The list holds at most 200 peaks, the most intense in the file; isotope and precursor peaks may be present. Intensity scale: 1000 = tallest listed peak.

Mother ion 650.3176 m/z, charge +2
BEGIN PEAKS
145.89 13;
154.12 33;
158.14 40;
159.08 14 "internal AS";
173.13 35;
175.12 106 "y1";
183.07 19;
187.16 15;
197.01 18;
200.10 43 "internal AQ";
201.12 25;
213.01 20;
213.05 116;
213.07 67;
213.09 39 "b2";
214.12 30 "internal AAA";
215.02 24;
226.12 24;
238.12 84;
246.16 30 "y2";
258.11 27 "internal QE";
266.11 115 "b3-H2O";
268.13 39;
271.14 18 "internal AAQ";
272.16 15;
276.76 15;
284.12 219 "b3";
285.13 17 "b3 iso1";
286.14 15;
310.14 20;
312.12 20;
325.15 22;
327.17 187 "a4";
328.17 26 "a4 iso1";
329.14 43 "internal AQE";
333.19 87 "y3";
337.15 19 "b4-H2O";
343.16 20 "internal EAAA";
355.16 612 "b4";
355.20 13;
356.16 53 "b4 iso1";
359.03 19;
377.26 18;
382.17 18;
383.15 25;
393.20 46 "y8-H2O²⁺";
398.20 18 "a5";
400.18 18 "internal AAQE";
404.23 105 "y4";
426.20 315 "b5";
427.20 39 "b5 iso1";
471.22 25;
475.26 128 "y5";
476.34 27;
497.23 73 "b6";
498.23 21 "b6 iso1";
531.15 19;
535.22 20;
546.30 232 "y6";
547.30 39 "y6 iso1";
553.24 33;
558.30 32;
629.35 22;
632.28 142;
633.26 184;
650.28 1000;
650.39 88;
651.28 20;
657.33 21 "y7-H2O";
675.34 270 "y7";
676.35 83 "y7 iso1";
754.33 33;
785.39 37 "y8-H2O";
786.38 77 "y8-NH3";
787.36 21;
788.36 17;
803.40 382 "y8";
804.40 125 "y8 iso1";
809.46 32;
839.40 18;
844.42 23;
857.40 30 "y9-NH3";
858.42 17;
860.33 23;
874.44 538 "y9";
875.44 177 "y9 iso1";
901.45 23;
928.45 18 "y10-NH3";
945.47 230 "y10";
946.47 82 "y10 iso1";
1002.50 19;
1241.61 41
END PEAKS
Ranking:
#1 [Gln->pyro-Glu]-QTAAAAQEAAASAR (99%)
Modifications: cyclisation to pyroglutamate on the N-terminus | Monoisotopic mass: 1298.6215 Da | Intensity explained: 64% | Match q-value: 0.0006 | From protein: TATA element modulatory factor 1 TATA binding domain-containing protein (CHLRE_03g187000v5, A0A2K3DY39)

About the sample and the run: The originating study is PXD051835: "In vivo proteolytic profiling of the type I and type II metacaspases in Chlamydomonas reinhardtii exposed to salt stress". Species sampled: Chlamydomonas reinhardtii. enzyme=trypsin. MS/MS on Q Exactive HF, fragmentation by HCD.